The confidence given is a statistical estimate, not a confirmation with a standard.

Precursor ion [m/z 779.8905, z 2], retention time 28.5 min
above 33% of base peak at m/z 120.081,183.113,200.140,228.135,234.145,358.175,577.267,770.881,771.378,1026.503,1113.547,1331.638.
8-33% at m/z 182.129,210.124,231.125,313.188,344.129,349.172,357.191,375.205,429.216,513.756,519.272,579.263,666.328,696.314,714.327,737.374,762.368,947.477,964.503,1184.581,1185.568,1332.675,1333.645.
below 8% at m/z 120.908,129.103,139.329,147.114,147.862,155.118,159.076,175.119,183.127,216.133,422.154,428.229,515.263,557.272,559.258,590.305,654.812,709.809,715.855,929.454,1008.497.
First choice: QVFASPSKHPMDSK [99%]
Mods: none | Molecular formula: C68H107N19O21S | Monoisotopic mass: 1557.7610 Da | Error: +3.5 ppm | Explained intensity: 77% | Bonds covered: 11 of 13 | Precursor neutral mass: 1557.766 Da | Order not shown by the fragments: S7-K8, P10-M11
Matched peaks: immonium F 120.081, y1-H2O 129.103, y1 147.114, int AS 159.076, a2 200.140, b2-H2O 210.124, y2-H2O 216.133, b2 228.135, y2 234.145, int PSK 313.188, int PMD 344.129, y3 349.172, b3-H2O 357.191, b3-NH3 358.175, b3 375.205, b4-H2O 428.229, b4-NH3 429.216, y9^2 513.756, b5-H2O 515.263, y10^2 557.272, y5-H2O 559.258, y5 577.267, b12-NH3^2 654.812, y12^2 666.328, y6-H2O 696.314, y6 714.327, y13^2 715.855, prec-H2O^2 770.881, prec-NH3^2 771.378, y8 929.454, b9-H2O 964.503, y9-H2O 1008.497, y9 1026.503, y10 1113.547, y11 1184.581, y12 1331.638

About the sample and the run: The sample comes from Homo sapiens. Method used for fragmentation: HCD.